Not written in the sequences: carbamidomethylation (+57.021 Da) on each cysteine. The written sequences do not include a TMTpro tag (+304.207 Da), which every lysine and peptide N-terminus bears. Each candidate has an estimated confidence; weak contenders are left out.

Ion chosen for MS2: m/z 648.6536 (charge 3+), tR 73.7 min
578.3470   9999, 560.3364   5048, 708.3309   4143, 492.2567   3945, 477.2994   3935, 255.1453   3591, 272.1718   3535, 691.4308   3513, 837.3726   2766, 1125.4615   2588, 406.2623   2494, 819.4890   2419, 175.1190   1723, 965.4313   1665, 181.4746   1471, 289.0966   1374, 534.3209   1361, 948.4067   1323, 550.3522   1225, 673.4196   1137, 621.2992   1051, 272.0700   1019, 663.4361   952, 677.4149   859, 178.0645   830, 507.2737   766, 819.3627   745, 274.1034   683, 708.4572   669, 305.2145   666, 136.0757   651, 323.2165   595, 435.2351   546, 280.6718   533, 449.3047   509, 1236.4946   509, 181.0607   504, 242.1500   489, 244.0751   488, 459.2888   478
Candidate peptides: {"TATLQCQESEGYPR": "99%"}
Modifications: only the fixed ones
Chemical formula: C75[13C]7H131N21[15N]2O29S
Precursor error: +0.5 ppm
Bonds covered: 13 of 13
Observed mass: 1942.939 Da
Order taken from the database: none
Fragment annotation: 136.08: imm. Y, 175.12: y1, 242.15: int. LQ, 255.15: y2-NH3, 272.17: y2, 274.10: int. SEG, 289.10: int. QC, 305.21: cleaved tag, 406.26: b1, 435.24: y3, 449.30: a2, 459.29: b2-H2O, 477.30: b2, 492.26: y4, 550.35: a3, 560.34: b3-H2O, 578.35: b3, 621.30: y5, 663.44: a4, 673.42: b4-H2O, 691.43: b4, 708.33: y6, 819.36: y7-H2O, 819.49: b5, 837.37: y7, 948.41: y8-NH3, 965.43: y8, 1125.46: y9, 1236.49: y10-NH3

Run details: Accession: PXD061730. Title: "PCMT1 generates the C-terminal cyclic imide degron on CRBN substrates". The study's record names Homo sapiens and Mus musculus. Sample details: run type: fraction series; material: hippocampus; tmt channels: wild type and Crbn knockout mice (4 each); fraction: 14. The protein sample was treated with trypsin for digestion. The peptide ions were fragmented by HCD; the mass spectrometer was Orbitrap Eclipse.